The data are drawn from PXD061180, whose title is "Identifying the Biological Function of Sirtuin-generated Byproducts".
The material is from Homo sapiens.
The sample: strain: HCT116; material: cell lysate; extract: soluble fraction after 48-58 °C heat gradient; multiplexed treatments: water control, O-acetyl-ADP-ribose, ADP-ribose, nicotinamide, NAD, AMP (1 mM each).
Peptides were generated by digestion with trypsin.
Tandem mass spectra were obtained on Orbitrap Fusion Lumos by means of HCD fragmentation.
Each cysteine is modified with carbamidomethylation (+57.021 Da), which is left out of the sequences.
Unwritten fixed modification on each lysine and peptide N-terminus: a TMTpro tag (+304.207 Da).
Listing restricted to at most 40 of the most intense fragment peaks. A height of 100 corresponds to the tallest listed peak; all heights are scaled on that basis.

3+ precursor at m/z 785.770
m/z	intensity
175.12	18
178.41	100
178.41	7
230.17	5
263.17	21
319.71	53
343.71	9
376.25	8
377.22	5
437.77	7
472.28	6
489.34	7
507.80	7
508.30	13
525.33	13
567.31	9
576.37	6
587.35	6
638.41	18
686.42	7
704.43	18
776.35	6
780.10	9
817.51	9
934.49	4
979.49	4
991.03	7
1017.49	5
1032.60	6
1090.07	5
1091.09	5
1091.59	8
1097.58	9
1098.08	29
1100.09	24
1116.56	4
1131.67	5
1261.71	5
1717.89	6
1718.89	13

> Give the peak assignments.
y(1) +R at 175.12; y(4) +PPR at 525.33; y(4)^2 at 263.17; y(5) +I at 638.41; y(5)^2 at 319.71; y(6)^2 +D at 377.22; b(1) +A at 376.25; b(2) +L at 489.34; b(3) +S at 576.37; b(4) +Q at 704.43; b(5) +L at 817.51; b(8) +GSA at 1032.60; b(9) +V at 1131.67; b(14) at 1717.89; b(18)^2 at 1091.09; y(4)-NH3 at 508.30; y(8)-NH3 at 979.49; b(4)-H2O at 686.42; precursor-NH3^3 at 780.10; b(18)^2 13C at 1091.59; b(14) 13C at 1718.89

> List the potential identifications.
{"ALSQLGSAVEVNEDIPPRR": "99%"}

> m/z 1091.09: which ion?
m/z 1091.09 is identified as b(18)^2, representing the first 18 residues (ALSQLGSAVEVNEDIPPR), charge 2+.

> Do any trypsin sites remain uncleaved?
Count: 1. Location: after R18.

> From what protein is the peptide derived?
STAM-binding protein (STAMBP, O95630), residues 17 to 35.